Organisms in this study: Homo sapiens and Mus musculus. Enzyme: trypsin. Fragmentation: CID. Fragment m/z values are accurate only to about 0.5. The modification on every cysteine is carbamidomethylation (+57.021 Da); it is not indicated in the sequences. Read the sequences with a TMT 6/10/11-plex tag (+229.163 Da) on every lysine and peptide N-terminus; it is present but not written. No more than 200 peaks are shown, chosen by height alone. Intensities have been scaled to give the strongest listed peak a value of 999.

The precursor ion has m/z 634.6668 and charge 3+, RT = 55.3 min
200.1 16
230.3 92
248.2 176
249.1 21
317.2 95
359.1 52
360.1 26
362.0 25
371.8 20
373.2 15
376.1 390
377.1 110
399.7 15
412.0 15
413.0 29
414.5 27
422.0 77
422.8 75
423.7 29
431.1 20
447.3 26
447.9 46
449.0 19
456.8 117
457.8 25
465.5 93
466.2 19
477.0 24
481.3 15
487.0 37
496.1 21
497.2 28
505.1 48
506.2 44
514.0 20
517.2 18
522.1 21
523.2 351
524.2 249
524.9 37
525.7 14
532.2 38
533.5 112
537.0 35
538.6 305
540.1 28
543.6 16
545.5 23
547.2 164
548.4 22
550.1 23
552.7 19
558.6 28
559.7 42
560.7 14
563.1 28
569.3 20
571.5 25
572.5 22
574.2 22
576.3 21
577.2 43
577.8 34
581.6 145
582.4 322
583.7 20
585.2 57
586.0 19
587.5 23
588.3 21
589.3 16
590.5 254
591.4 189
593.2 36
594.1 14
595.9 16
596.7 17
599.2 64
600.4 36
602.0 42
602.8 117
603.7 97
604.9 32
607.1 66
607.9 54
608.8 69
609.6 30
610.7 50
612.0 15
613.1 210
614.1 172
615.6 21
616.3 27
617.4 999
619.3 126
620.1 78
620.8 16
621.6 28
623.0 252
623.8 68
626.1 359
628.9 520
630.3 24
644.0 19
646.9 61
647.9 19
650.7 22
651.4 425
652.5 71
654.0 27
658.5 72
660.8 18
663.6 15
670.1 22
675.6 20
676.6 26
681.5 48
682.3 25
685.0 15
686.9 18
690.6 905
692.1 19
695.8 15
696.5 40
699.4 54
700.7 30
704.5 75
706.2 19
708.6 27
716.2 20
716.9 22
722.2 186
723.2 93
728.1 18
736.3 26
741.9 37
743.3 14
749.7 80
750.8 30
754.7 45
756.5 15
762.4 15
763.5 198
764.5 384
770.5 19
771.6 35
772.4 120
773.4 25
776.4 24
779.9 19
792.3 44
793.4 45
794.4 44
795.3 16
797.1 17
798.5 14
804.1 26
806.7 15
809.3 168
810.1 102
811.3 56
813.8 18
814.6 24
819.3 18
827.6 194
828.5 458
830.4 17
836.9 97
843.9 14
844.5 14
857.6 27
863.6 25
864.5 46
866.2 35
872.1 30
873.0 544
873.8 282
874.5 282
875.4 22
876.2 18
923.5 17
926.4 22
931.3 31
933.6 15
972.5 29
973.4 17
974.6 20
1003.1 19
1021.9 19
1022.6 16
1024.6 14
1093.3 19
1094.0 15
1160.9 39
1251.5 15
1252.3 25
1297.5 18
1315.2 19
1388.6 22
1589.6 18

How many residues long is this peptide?
It has 12 residues.

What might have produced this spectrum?
M(ox)VHETSYSAQFK
Est. probability: 0.99

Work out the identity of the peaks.
| m/z | ion |
|---|---|
| 376.1 | y1+ |
| 523.2 | y2+ |
| 651.4 | y3+ |
| 722.2 | y4+ |
| 809.3 | y5+ |
| 972.5 | y6+ |
| 613.1 | b3+ |
| 465.5 | b6++ |
| 547.2 | b7++ |
| 590.5 | b8++ |
| 626.1 | b9++ |
| 690.6 | b10++ |
| 456.8 | b6-H2O++ |
| 581.6 | b8-H2O++ |
| 617.4 | b9-H2O++ |
| 585.2 | a3+ |
| 763.5 | y11++ or b11++ |
| 628.9 | prec-H2O+++ |
| 652.5 | y3+ iso1 |
| 723.2 | y4+ iso1 |
| 973.4 | y6+ iso1 |

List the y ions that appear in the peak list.
y1, y2, y3, y4, y5 and y6.